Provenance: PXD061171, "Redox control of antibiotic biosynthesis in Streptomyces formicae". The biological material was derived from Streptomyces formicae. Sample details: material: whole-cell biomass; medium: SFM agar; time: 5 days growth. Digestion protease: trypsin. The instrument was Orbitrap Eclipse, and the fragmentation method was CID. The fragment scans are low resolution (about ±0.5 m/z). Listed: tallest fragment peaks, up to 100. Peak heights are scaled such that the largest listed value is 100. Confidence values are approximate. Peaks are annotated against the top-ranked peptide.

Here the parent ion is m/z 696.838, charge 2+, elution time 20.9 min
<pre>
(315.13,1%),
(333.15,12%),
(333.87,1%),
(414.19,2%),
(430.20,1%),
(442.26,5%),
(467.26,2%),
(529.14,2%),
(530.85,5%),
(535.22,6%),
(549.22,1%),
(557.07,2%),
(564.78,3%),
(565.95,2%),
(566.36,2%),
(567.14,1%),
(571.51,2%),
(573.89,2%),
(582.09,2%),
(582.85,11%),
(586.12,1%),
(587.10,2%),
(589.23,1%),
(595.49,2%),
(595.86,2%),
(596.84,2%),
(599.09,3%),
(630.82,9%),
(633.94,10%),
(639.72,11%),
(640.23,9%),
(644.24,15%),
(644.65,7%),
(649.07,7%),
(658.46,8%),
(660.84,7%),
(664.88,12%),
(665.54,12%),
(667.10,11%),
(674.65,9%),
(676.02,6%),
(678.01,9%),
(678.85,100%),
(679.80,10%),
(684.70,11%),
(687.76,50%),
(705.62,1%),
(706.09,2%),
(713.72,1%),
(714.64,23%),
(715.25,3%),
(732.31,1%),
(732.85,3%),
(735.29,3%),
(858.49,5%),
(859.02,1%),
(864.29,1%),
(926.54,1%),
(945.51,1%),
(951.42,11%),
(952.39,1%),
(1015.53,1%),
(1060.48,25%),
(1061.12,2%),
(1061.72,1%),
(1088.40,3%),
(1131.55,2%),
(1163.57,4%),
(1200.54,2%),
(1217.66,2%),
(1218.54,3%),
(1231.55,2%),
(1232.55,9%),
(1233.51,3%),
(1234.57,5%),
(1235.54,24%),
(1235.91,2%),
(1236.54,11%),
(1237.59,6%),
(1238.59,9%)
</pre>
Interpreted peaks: 333.15 [y3 +ASR], 535.22 [y5 +SD], 735.29 [y7 +AE], 951.42 [y9 +SE], 442.26 [b1 +[TMTpro]-H], 529.14 [b2 +S], 658.46 [b3 +E], 858.49 [b5 +AE], 1060.48 [b7 +SD], 1131.55 [b8 +A], 1218.54 [b9 +S], 640.23 [b3-H2O], 414.19 [a1], 687.76 [precursor-H2O(2+)], 952.39 [y9 13C]
Top candidate: [TMTpro]-HSEAESDASR - very high, 99%
Modifications: a TMTpro tag on the N-terminus
Chemical formula: C49[13C]7H90N16[15N]2O23
Calculated mass: 1391.6602 Da
Intensity explained: 26%
Cleavages seen: 7 of 9
Source protein: UvrABC system protein A (uvrA, A0A291Q5X3)
Neutral mass: 1391.661 Da
Residues whose order the peaks leave open: A4-E5, S6-D7